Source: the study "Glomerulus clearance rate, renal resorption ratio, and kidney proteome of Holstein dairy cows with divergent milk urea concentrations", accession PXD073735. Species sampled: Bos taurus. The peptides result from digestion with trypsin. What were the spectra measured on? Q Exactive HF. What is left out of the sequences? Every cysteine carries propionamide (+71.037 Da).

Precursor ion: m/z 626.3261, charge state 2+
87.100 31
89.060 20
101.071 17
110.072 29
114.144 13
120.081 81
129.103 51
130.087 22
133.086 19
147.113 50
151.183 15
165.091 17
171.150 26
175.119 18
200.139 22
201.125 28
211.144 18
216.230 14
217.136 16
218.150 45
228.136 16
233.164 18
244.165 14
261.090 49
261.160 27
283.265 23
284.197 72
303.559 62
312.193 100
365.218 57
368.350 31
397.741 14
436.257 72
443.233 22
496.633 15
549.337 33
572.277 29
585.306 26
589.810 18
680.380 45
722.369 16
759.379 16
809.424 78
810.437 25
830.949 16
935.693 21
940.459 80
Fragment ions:
mz,ion
120.081,imm(F)
129.103,y1-H2O+
130.087,y1-NH3+
147.113,y1+
200.139,y2-H2O+
201.125,y2-NH3+
218.150,y2+
261.090,int. ME
284.197,a3+
312.193,b3+
365.218,y3+
436.257,y4+
443.233,b4+
549.337,y5+
572.277,b5+
680.380,y6+
809.424,y7+
940.459,y8+
Best candidate: [Formyl]-LGLMEMIAFAK - strong, 90%
Modified residues: formylation on the N-terminus | Molecular formula: C57H94N12O15S2 | Monoisotopic mass: 1250.6403 Da | Precursor error: -2.1 ppm | Intensity explained: 61% | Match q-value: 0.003 | Protein's organism: Bos taurus | Residues whose order the peaks leave open: L1-L3